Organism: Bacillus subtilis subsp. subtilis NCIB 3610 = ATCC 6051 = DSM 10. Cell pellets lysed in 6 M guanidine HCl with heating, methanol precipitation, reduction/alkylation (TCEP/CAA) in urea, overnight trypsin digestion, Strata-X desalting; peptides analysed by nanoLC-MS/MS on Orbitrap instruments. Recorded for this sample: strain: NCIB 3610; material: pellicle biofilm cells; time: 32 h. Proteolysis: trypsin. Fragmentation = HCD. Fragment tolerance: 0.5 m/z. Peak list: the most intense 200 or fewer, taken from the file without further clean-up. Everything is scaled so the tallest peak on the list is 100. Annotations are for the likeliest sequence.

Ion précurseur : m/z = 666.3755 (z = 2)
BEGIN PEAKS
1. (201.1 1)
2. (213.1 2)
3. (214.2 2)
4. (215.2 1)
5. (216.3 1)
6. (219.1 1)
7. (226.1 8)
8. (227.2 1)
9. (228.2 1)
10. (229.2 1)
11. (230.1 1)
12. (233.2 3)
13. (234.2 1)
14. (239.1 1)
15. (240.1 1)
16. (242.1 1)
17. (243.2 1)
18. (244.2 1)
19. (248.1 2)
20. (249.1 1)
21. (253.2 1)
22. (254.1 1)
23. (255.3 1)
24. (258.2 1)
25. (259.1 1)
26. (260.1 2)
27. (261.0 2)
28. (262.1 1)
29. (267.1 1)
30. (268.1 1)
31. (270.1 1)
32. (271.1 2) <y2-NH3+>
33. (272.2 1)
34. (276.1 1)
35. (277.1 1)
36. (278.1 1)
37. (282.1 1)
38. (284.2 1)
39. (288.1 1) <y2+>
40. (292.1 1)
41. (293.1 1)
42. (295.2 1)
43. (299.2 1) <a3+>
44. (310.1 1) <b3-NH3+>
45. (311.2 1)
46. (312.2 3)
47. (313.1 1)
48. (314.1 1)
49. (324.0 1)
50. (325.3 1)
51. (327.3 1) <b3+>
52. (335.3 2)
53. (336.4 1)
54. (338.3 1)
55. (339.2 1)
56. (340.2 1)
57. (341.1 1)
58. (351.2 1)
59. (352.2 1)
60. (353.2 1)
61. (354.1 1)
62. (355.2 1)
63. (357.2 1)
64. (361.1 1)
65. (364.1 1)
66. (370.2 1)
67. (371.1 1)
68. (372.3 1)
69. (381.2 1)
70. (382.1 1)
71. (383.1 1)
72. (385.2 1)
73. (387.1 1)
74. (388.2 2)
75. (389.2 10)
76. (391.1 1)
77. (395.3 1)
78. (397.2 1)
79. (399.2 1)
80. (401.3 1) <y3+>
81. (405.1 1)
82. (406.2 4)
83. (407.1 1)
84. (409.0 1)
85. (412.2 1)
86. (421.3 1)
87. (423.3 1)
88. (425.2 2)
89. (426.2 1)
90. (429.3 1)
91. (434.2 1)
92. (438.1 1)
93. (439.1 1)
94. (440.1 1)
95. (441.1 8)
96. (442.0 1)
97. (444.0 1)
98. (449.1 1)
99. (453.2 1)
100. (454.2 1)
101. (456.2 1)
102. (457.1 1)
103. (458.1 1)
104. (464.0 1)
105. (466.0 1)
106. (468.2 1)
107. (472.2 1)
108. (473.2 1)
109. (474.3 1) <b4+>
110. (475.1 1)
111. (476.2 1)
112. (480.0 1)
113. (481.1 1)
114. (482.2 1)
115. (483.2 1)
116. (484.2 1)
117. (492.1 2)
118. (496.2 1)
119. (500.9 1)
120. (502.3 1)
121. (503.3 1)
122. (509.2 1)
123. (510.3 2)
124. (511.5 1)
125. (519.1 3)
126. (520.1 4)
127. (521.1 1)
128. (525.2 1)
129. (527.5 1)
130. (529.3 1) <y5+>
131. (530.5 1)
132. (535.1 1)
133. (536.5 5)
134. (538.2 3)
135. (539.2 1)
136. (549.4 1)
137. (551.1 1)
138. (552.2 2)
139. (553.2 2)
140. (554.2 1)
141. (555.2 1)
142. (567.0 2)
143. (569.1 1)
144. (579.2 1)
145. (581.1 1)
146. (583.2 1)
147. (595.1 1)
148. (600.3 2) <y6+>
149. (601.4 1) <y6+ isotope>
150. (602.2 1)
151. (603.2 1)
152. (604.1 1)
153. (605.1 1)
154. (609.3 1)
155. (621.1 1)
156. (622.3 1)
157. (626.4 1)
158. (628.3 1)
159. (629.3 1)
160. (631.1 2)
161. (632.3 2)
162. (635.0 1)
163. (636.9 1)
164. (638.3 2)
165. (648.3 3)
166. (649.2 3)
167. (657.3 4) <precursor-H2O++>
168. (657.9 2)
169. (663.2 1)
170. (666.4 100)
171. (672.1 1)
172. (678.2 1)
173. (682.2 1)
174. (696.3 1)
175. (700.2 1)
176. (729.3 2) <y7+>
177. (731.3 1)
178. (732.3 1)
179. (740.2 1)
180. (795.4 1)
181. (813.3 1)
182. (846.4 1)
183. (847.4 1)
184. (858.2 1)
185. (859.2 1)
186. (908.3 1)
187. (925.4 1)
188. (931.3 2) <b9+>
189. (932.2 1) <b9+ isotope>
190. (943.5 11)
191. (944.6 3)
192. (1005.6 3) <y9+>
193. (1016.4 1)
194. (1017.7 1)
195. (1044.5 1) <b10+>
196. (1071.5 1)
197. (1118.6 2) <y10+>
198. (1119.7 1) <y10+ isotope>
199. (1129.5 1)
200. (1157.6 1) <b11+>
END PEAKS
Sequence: GRIFEEAAGLLR - 99%
Modifications: none
Molecular formula: C59H98N18O17
Theoretical neutral mass: 1330.7357 Da
Mass error: +0.5 ppm
Share of listed intensity explained: 7%
Measured neutral mass: 1330.736 Da
Order taken from the database: G1-R2, A8-G9